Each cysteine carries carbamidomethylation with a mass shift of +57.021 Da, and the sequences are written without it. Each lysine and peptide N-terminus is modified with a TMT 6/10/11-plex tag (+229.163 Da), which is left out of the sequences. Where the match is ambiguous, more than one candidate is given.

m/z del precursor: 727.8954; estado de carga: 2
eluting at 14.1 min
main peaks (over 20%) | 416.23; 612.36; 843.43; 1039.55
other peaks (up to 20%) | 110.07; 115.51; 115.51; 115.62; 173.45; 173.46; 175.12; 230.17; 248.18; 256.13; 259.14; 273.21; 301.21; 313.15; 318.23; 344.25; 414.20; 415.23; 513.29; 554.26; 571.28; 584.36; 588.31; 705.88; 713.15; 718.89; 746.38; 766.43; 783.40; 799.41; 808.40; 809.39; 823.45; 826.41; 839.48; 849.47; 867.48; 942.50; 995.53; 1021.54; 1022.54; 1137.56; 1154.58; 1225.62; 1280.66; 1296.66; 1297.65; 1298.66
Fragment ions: 175.12 y1 +R; 588.31 y5; 746.38 y7 +GT; 843.43 y8 +P; 942.50 y9 +V; 1039.55 y10 +P; 1154.58 y11 +D; 301.21 b1 +A; 416.23 b2 +D; 513.29 b3 +P; 612.36 b4 +V; 766.43 b6 +PG; 867.48 b7 +T; 1280.66 b11; 259.14 y2-NH3; 571.28 y5-NH3; 826.41 y8-NH3; 1021.54 y10-H2O; 1137.56 y11-NH3; 849.47 b7-H2O; 273.21 a1; 584.36 a4; 839.48 a7; 718.89 precursor-H2O²⁺; 256.13 PGT internal; 313.15 PSQ internal; 414.20 TPSQ internal; 230.17 intact tag
Leading candidate: ADPVPGTPSQTR (99%)
PTMs: only the fixed ones
Formula: C59[13C]4H104N17[15N]O21
Intensity explained: 82%
Cleavages seen: 8 of 11
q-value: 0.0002
Source protein: Proline-rich protein 30 (PRR30, Q53SZ7)
Protein's organism: Homo sapiens
Neutral mass: 1453.776 Da
Order taken from the database: P8-T11

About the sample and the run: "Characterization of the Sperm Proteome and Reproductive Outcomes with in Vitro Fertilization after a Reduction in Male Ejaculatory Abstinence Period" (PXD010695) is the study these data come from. The biological source of the sample is Homo sapiens. Sample details: material: sperm from semen; clinical group: normal. Digestion of the proteins employed trypsin. Fragmentation by HCD; spectra measured on Orbitrap Fusion.